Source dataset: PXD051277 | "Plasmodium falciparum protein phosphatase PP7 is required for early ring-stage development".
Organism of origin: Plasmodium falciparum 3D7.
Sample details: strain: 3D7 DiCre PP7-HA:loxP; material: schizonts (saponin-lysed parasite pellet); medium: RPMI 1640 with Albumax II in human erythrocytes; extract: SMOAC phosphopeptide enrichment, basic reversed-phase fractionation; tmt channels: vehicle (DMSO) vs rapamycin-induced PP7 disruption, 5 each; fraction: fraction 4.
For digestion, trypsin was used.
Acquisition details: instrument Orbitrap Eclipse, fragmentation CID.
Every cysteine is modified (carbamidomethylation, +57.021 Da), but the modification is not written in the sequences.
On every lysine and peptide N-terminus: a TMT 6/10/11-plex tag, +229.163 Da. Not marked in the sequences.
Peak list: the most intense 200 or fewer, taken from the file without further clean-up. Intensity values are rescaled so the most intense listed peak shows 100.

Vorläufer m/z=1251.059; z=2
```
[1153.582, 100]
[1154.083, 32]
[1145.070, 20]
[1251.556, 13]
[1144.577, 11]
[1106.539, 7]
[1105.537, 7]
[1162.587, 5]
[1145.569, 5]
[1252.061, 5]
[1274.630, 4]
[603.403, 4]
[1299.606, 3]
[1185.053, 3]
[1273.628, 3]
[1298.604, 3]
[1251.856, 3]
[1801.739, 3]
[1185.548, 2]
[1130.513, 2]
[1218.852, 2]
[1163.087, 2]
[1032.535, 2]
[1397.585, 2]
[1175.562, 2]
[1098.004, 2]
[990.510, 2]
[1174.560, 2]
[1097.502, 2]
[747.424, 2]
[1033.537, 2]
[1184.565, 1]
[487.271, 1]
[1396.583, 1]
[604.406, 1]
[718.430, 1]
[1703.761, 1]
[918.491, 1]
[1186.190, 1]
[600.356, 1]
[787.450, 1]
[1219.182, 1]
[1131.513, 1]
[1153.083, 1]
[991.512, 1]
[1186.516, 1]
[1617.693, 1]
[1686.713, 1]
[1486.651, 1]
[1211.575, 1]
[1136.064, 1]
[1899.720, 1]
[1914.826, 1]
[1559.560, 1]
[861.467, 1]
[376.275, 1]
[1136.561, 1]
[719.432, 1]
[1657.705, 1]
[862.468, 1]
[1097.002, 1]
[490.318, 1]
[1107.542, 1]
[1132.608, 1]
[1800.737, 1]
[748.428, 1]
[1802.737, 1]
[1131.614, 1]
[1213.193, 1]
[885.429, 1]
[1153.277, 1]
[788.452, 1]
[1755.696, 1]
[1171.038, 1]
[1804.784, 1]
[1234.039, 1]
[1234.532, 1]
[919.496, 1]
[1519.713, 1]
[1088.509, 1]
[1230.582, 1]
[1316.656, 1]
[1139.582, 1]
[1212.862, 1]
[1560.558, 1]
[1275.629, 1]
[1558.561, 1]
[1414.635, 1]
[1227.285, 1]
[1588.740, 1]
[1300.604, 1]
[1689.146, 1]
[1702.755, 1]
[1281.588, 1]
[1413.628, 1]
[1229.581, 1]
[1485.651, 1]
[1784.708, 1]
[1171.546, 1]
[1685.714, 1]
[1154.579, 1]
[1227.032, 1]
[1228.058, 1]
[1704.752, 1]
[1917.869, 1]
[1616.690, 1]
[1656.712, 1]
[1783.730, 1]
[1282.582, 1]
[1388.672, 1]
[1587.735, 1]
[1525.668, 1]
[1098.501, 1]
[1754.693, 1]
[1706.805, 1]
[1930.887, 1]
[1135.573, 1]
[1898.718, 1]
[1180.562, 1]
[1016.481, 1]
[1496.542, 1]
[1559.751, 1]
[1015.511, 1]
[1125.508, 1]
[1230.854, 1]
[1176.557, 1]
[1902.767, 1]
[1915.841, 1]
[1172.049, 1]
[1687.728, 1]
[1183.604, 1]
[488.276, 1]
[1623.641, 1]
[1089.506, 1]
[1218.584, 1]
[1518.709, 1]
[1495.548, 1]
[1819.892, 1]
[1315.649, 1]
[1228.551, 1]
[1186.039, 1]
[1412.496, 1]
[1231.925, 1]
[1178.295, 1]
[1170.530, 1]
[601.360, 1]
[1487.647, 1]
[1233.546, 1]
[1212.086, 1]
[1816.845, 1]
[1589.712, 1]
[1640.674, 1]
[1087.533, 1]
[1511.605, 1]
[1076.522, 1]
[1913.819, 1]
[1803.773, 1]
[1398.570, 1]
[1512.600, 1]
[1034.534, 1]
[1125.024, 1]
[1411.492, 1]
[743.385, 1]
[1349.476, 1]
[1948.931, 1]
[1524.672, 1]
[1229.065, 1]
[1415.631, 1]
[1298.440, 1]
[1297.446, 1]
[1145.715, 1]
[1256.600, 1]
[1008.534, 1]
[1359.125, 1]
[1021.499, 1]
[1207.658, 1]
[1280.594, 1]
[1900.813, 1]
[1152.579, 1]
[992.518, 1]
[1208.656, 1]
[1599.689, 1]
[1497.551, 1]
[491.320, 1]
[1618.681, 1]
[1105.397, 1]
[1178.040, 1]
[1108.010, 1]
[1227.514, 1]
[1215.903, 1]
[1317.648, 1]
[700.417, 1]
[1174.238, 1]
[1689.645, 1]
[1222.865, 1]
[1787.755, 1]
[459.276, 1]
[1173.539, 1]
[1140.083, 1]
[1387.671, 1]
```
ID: GAELFNEDS[Phospho]VNMS[Phospho]DINK
Match probability: 99%
Formula: C94[13C]8H165N23[15N]2O41P2S; Theoretical neutral mass: 2500.1000 Da; Matched intensity: 24%; Backbone bonds with an ion: 14 of 16; Source protein: Translation initiation factor eIF2B subunit epsilon (PF3D7_1213900, A0A144A0U7); Residues: 945-961; Precursor neutral mass: 2500.103 Da
Explained peaks:
y1: 376.28
a3: 459.28
b3: 487.27
b3 isotope: 488.28
y2: 490.32
y2 isotope: 491.32
b4: 600.36
b4 isotope: 601.36
y3: 603.40
y3 isotope: 604.41
y4-H2O: 700.42
y4: 718.43
a5: 719.43
b5: 747.42
b5 isotope: 748.43
y5-H3PO4: 787.45
y5-H3PO4 isotope: 788.45
b6: 861.47
b6 isotope: 862.47
y5: 885.43
y6-H3PO4: 918.49
y6-H3PO4 isotope: 919.50
b7: 990.51
b7 isotope: 991.51
b7 2nd isotope: 992.52
y7-H3PO4: 1032.54
y7-H3PO4 isotope: 1033.54
y7-H3PO4 2nd isotope: 1034.53
b8-H2O: 1087.53
b8-NH3: 1088.51
b8-NH3 isotope: 1089.51
b8: 1105.54
b8 isotope: 1106.54
b8 2nd isotope: 1107.54
y7: 1130.51
y7 isotope: 1131.51
y8-H3PO4: 1131.61
y8-H3PO4 isotope: 1132.61
b9-H3PO4: 1174.56
b9-H3PO4 isotope: 1175.56
b9-H3PO4 2nd isotope: 1176.56
y8-H2O: 1211.58
y8: 1229.58
y8 isotope: 1230.58
b10-H3PO4: 1273.63
b10-H3PO4 isotope: 1274.63
b10-H3PO4 2nd isotope: 1275.63
y9-H3PO4: 1298.60
y9-H3PO4 isotope: 1299.61
y9-H3PO4 2nd isotope: 1300.60
b11-H3PO4: 1387.67
y9: 1396.58
y9 isotope: 1397.59
y10-H3PO4: 1413.63
y10-H3PO4 isotope: 1414.64
y10-H3PO4 2nd isotope: 1415.63
b11: 1485.65
y10: 1511.61
y10 isotope: 1512.60
b12-H3PO4: 1518.71
b12-H3PO4 isotope: 1519.71
b12: 1616.69
y12-H3PO4: 1656.71
y12-H3PO4 isotope: 1657.71
b13-H3PO4: 1685.71
y12: 1754.69
y12 isotope: 1755.70
b14-H3PO4: 1800.74
y13-H3PO4: 1803.77
b14: 1898.72
b15-H3PO4: 1913.82